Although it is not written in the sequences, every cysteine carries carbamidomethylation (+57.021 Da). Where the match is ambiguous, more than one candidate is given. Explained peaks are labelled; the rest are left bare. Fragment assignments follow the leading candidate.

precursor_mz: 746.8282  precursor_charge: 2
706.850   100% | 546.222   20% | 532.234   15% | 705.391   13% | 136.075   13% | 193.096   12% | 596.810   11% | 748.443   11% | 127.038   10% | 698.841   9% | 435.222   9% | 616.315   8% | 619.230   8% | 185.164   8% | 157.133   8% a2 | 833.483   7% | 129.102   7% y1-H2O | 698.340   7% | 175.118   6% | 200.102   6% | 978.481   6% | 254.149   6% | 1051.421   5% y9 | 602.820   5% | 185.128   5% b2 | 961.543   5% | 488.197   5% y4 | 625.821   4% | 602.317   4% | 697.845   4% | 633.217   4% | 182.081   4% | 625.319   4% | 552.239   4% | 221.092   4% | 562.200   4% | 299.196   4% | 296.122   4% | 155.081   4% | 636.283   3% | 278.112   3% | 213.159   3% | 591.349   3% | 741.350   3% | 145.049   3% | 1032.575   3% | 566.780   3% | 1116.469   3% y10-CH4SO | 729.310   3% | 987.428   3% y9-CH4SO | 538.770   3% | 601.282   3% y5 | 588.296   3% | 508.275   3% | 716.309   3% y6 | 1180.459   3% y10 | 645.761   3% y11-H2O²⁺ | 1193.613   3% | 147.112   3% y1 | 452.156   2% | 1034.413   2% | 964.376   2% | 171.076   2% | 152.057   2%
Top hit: LAQESTM(+15.99)DIEN(-17.03)DK (prob. 0.40); or anything else (prob. 0.60)

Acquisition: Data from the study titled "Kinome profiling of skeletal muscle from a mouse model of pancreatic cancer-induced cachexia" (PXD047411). The biological material was derived from Mus musculus. Sample details: strain: C57BL/6J; material: quadriceps muscle; extract: multiplexed kinase inhibitor bead enrichment. The protease here was trypsin. Instrument used: Q Exactive HF. Fragmentation used: HCD.